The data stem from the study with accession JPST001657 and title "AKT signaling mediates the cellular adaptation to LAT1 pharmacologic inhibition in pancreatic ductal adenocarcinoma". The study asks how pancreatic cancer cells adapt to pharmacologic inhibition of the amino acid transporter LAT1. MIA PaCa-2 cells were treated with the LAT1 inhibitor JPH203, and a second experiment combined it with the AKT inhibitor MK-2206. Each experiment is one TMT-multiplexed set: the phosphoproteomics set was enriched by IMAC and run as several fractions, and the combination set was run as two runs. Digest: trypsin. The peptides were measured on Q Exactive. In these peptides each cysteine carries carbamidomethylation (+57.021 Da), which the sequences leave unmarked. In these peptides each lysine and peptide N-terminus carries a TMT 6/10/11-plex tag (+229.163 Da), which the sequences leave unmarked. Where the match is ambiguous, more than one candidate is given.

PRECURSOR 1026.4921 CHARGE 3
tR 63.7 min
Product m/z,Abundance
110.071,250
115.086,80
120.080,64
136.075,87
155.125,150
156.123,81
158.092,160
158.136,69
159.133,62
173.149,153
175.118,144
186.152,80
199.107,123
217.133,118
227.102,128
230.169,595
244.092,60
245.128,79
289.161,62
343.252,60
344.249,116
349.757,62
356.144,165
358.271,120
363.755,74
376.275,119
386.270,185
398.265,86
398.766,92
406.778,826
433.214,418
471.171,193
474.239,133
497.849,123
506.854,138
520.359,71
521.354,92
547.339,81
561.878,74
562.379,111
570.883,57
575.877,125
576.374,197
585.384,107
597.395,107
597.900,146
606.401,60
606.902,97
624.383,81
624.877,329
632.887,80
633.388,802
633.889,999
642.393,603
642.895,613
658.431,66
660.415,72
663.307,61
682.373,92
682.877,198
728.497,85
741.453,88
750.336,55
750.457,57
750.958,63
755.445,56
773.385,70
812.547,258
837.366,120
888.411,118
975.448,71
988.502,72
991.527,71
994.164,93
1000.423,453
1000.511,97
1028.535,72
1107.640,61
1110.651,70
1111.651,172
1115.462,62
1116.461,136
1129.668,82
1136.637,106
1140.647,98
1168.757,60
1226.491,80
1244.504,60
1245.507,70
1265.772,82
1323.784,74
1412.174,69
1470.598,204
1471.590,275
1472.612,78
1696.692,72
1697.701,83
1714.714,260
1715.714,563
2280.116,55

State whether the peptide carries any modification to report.
Yes, list phosphorylation on S3.

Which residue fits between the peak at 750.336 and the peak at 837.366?
A gap of 87.030 fits serine (S), residue mass 87.032.

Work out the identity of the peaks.
175.118: y1, 289.161: y3, 433.214: y5, 663.307: y7, 750.336: y8, 837.366: y9, 1000.423: y10, 1115.462: y11, 1244.504: y12, 1470.598: y14, 1714.714: y16, 386.270: b1, 682.373: b7(2+), 158.092: y1-NH3, 1226.491: y12-H2O, 1696.692: y16-H2O, 1697.701: y16-NH3, 363.755: b2-NH3(2+), 812.547: b3-H3PO4, 406.778: b3-H3PO4(2+), 575.877: b6-H3PO4(2+), 1265.772: b7-H3PO4, 633.388: b7-H3PO4(2+), 755.445: b9-H3PO4(2+), 358.271: a1, 356.144: int(PEE), 471.171: int(PEED), 120.080: imm(F), 136.075: imm(Y), 230.169: whole tag, 633.889: b7-H3PO4(2+) iso1, 1245.507: y12 iso1, 1471.590: y14 iso1

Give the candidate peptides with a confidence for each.
RKS[+79.9663]PLQDPFPEEDYSSTEGSGGR
Confidence in the match: secure, 99%

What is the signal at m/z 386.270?
The ion b1 gives the peak at m/z 386.270; it corresponds to the first residue (R), charge 1+.

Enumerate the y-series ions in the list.
y1, y3, y5, y7, y8, y9, y10, y11, y12, y14 and y16.

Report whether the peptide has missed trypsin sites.
Number missed: 2, directly after R1 and K2.